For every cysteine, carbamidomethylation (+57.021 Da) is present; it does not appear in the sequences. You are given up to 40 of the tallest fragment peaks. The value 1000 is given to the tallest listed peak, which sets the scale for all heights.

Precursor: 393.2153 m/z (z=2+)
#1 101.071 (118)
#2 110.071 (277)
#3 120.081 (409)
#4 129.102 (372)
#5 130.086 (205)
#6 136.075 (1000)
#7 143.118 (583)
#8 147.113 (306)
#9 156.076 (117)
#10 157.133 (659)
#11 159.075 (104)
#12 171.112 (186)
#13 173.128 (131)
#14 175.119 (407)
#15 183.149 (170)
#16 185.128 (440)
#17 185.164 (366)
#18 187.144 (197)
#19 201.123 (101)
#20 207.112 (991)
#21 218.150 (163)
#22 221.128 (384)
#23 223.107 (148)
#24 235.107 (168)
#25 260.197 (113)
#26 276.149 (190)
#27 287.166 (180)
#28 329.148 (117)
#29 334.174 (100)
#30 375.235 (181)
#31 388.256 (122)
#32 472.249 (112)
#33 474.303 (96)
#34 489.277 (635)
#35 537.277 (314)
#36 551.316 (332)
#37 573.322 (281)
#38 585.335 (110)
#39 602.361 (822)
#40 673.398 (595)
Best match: AYYGLAK
Probability correct: 0.95
PTMs: none | Molecular formula: C38H56N8O10 | Error: +5.2 ppm | Matched intensity: 31% | Backbone bonds with an ion: 4 of 6 | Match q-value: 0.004 | Neutral mass: 784.416 Da | Order not shown by the fragments: A1-Y2, G4-L5
Matched peaks:
129.102,y1-H2O
130.086,y1-NH3
136.075,Imm-Y
147.113,y1
201.123,y2-NH3
207.112,a2
218.150,y2
235.107,b2
334.174,int(YGL)
388.256,y4
551.316,y5

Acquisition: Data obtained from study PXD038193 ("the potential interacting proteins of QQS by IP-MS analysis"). This sample is of Arabidopsis thaliana origin. Conditions of this sample: material: anthers; time: flower stage 12-15; genotype: wild type; extract: anti-FLAG immunoprecipitation. The peptides come from proteins digested with trypsin. Recorded with HCD fragmentation (instrument: LTQ).